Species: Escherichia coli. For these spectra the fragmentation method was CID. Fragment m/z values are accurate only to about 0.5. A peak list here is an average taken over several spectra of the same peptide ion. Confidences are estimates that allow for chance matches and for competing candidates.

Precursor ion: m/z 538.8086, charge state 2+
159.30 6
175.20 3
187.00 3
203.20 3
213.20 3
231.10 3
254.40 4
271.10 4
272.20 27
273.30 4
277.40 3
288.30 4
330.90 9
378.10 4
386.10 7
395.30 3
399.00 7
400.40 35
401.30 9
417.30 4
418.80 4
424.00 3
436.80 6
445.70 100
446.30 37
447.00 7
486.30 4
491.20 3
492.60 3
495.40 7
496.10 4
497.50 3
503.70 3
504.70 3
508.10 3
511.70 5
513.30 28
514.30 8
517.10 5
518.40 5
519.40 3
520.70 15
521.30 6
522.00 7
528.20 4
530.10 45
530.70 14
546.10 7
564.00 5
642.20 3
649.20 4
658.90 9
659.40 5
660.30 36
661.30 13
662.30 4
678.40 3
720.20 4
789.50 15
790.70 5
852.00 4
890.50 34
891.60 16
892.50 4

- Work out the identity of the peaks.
  175.20 y1, 272.20 y2, 288.30 b3, 330.90 y5++, 400.40 y3, 401.30 y3 isotope, 417.30 b4, 445.70 y7++, 513.30 y4, 514.30 y4 isotope, 530.10 p-H2O++, 530.70 p-NH3++, 659.40 b6-H2O, 660.30 y5, 661.30 y5 isotope, 789.50 y6, 890.50 y7, 891.60 y7 isotope

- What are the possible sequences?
  SVTEFLKPR
How sure: firm